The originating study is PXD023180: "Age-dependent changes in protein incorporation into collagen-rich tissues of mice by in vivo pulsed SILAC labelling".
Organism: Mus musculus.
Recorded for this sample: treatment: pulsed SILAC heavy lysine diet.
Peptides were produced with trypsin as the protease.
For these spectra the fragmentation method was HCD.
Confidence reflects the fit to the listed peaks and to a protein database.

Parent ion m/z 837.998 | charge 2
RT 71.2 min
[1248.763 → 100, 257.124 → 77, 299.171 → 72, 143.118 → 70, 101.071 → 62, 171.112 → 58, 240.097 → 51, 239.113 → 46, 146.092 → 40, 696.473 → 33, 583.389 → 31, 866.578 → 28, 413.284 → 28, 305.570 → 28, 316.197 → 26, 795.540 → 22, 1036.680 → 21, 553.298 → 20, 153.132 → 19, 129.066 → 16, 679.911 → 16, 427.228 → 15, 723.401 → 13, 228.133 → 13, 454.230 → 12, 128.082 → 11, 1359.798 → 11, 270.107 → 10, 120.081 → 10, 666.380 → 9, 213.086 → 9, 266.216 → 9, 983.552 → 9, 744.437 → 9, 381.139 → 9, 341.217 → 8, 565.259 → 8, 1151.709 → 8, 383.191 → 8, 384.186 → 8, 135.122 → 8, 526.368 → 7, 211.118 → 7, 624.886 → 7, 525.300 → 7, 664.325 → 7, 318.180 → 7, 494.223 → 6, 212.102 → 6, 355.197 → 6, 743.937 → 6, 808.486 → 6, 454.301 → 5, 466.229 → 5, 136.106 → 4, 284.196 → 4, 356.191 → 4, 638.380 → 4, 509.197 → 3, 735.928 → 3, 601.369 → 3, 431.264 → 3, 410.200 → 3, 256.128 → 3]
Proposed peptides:
#1 AVQQPDGLAVLGIFLK(+6): 0.99
Modifications: a heavy SILAC label on K16
Elemental formula: C72[13C]6H129N19O21
Explained intensity: 71%
Backbone bonds with an ion: 13 of 15
Measured neutral mass: 1673.981 Da
Residues whose order the peaks leave open: A1-V2, G7-L8
Ions assigned:
101.07,immonium Q
120.08,immonium F
135.12,y1-H2O
136.11,y1-NH3
143.12,a2
153.13,y1
171.11,b2
213.09,PD internal
228.13,VQ internal
257.12,QQ internal
266.22,y2
270.11,PDG internal
284.20,LAV internal
299.17,b3
318.18,GIF internal
341.22,GLAV internal
356.19,VQQ internal
383.19,PDGL internal
410.20,b4-NH3
413.28,y3
427.23,b4
431.26,LGIF internal
454.23,PDGLA internal
526.37,y4
553.30,PDGLAV internal
583.39,y5
624.89,y12++
679.91,y13-H2O++
696.47,y6
743.94,y14-H2O++
744.44,y14-NH3++
795.54,y7
866.58,y8
1036.68,y10
1151.71,y11
1248.76,y12
1359.80,y13-NH3